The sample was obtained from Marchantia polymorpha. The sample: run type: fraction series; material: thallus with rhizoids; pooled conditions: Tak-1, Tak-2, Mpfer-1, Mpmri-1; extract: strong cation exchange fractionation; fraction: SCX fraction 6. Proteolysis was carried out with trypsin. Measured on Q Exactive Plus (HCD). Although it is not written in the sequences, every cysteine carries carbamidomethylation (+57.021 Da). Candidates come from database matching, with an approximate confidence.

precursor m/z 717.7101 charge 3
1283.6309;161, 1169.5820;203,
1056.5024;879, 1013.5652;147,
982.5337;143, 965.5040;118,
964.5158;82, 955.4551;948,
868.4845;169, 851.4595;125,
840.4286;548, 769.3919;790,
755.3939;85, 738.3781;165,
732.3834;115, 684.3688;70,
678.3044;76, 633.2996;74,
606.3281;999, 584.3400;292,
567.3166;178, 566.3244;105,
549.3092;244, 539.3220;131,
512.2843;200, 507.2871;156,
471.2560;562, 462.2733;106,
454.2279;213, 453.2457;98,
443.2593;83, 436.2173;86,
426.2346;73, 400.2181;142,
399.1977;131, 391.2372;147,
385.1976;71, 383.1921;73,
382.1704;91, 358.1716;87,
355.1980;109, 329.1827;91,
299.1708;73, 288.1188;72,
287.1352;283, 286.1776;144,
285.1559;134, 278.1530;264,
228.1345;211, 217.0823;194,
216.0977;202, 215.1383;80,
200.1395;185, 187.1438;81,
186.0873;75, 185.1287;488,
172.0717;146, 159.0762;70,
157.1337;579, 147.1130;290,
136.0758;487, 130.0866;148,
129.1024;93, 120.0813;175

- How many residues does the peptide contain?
  Peptide length = 21 residues.

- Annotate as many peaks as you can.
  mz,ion
147.1130,y1 +K
278.1530,y2 +M
391.2372,y3 +L
462.2733,y4 +A
549.3092,y5 +S
606.3281,y6 +G
769.3919,y7 +Y
385.1976,y7²⁺
840.4286,y8 +A
955.4551,y9 +D
1056.5024,y10 +T
1169.5820,y11 +L
1283.6309,y12 +N
185.1287,b2 +AL
286.1776,b3 +T
400.2181,b4 +N
471.2560,b5 +A
584.3400,b6 +I
868.4845,b9 +GNL
982.5337,b10 +N
129.1024,y1-H2O
130.0866,y1-NH3
383.1921,b4-NH3
453.2457,b5-H2O
454.2279,b5-NH3
566.3244,b6-H2O
567.3166,b6-NH3
738.3781,b8-NH3
851.4595,b9-NH3
964.5158,b10-H2O
965.5040,b10-NH3
157.1337,a2
443.2593,a5
159.0762,int SA
172.0717,int GN
186.0873,int NA
187.1438,int LT-CO
200.1395,int NL-CO
215.1383,int LT
216.0977,int TN
217.0823,int TD
228.1345,int NL
285.1559,int IGN
287.1352,int TNA
288.1188,int TDA
299.1708,int NAI
329.1827,int LTN
399.1977,int GNLN
136.0758,immonium Y

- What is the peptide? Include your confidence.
  ALTNAIGNLNLTDAYGSALMK
Match confidence: firm

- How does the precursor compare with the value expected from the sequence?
  Calculation gives m/z 717.7087, hence an error of +2.0 ppm.